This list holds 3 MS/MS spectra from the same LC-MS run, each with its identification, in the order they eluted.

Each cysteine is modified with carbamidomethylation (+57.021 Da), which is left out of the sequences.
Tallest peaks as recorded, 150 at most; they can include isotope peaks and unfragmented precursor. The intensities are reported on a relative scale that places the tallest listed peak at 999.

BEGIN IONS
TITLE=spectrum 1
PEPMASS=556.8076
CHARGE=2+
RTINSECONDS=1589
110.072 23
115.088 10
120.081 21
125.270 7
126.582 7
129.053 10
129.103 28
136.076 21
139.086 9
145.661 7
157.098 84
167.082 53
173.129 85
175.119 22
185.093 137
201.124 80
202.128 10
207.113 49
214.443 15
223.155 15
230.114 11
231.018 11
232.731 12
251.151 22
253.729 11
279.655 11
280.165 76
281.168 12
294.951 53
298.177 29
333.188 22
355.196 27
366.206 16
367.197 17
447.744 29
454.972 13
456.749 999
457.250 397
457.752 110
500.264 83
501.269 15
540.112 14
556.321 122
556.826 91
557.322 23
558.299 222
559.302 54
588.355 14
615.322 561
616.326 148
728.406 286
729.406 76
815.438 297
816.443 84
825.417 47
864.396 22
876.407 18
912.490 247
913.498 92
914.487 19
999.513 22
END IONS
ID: LSPSLGPQASR 99%
Molecular formula: C47H81N15O16 | Calculated monoisotopic mass: 1111.5986 Da | Precursor mass error: +1.9 ppm | Matched intensity: 79% | Cleavages seen: 8 of 10 | Observed mass: 1111.601 Da | Order taken from the database: P7-Q8, A9-S10
Ions assigned:
157.098 → int(SP-CO)
167.082 → int(SP-H2O)
173.129 → a2+
175.119 → y1+
185.093 → int(SP)
201.124 → b2+
202.128 → b2+ M+1
279.655 → y5++
280.165 → b3-H2O+
281.168 → b3-H2O+ M+1
298.177 → b3+
333.188 → y3+
355.196 → int(PSLG)
367.197 → b4-H2O+
447.744 → y9-H2O++
456.749 → y9++
457.250 → y9++ M+1
457.752 → y9++ M+2
500.264 → y10++
615.322 → y6+
616.326 → y6+ M+1
728.406 → y7+
729.406 → y7+ M+1
815.438 → y8+
816.443 → y8+ M+1
912.490 → y9+
913.498 → y9+ M+1

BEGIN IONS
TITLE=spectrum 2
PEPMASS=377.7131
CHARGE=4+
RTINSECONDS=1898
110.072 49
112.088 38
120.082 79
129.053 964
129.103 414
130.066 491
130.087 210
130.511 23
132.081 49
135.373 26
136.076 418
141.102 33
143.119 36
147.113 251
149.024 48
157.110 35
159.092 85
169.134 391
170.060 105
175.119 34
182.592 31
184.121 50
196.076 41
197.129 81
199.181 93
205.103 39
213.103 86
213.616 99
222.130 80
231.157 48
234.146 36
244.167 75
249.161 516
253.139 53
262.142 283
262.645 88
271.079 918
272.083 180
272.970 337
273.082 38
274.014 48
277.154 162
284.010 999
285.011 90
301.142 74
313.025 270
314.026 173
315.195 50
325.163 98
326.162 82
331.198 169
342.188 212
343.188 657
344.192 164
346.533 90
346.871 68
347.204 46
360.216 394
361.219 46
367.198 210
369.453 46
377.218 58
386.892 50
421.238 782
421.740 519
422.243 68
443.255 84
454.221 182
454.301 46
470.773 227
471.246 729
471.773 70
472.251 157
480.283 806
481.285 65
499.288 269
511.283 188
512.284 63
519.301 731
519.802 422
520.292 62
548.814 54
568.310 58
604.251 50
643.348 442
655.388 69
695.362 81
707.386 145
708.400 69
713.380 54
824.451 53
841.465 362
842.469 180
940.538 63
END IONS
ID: RWQPVWRPAPSK 99%
Molecular formula: C71H106N22O15 | Calculated monoisotopic mass: 1506.8208 Da | Precursor mass error: +1.7 ppm | Matched intensity: 41% | Cleavages seen: 9 of 11 | Observed mass: 1506.823 Da | Order taken from the database: R1-W2, P8-A9
Ions assigned:
112.088 → imm R-NH3
129.103 → y1-H2O+
130.087 → y1-NH3+
147.113 → y1+
159.092 → imm W
234.146 → y2+
315.195 → a2+
326.162 → b2-NH3+
331.198 → y3+
343.188 → b2+
344.192 → b2+ M+1
346.533 → y9+++
346.871 → y9+++ M+1
347.204 → y9+++ M+2
421.238 → y7++
421.740 → y7++ M+1
422.243 → y7++ M+2
443.255 → a3+
454.221 → b3-NH3+
470.773 → y8++
471.246 → b3+
472.251 → b3+ M+1
499.288 → y5+
511.283 → int(WRPA)
512.284 → int(WRPA) M+1
519.301 → y9++
519.802 → y9++ M+1
655.388 → y6+
824.451 → y7-NH3+
841.465 → y7+
842.469 → y7+ M+1
940.538 → y8+

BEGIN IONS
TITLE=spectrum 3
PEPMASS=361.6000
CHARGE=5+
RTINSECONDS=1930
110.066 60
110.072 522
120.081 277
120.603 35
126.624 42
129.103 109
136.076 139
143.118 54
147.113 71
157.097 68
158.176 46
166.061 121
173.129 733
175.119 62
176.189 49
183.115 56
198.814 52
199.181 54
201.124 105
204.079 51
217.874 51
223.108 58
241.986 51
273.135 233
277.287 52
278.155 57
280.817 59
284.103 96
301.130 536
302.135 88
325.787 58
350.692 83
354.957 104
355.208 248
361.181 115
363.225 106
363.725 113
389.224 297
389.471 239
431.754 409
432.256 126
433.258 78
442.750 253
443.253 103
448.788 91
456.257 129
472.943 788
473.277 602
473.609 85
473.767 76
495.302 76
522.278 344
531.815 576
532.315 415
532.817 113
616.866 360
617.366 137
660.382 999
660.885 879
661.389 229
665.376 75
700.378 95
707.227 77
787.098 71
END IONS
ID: SYHPSGLSLHLRPPSR 99%
Molecular formula: C80H126N26O22 | Calculated monoisotopic mass: 1802.9540 Da | Precursor mass error: +5.3 ppm | Matched intensity: 68% | Cleavages seen: 8 of 15 | Observed mass: 1802.964 Da | Order taken from the database: S1-H3, G6-L7, S8-L9, L11-R12, P13-S15
Ions assigned:
110.072 → imm H
136.076 → imm Y
173.129 → int(LS-CO)
175.119 → y1+
183.115 → int(LS-H2O)
201.124 → int(LS)
223.108 → a2+
273.135 → int(YH-CO)
301.130 → int(YH)
302.135 → int(YH) M+1
363.225 → y6++
431.754 → y7++
432.256 → y7++ M+1
456.257 → y4+
472.943 → y13+++
473.277 → y13+++ M+1
473.609 → y13+++ M+2
531.815 → y9++
532.315 → y9++ M+1
532.817 → y9++ M+2
616.866 → y11++
617.366 → y11++ M+1
660.382 → y12++
660.885 → y12++ M+1
661.389 → y12++ M+2

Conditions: Material from Homo sapiens was analysed. Precursor fragmentation: HCD.